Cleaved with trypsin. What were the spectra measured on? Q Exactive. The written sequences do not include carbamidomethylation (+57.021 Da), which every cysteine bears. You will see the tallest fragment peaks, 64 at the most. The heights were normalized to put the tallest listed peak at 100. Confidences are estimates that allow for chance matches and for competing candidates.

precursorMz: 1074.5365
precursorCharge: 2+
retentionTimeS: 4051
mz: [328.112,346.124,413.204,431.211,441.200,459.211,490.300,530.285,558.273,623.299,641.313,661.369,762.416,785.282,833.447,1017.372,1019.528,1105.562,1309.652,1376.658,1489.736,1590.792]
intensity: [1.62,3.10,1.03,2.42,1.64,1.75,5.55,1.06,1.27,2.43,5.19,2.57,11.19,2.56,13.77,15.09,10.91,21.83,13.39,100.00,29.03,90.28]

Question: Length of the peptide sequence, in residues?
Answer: 20 residues.

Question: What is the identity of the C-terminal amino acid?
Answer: Lysine [K].

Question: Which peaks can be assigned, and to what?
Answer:
| m/z | ion |
|---|---|
| 1376.658 | y13 |
| 1590.792 | y15 |
| 1489.736 | y14 |
| 833.447 | y8 |
| 762.416 | y7 |
| 1019.528 | y9 |
| 490.300 | y4 |
| 641.313 | b6-H2O |
| 346.124 | b3 |
| 661.369 | y6 |
| 431.211 | a4 |
| 459.211 | b4 |
| 441.200 | b4-H2O |
| 328.112 | b3-H2O |
| 558.273 | b5 |
| 530.285 | a5 |

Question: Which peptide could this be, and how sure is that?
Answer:
1. ETDLVTIGNDAWATGNPVFK [confident]

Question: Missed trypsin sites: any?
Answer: Missed sites: 0.

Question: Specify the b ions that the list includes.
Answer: b3, b4 and b5.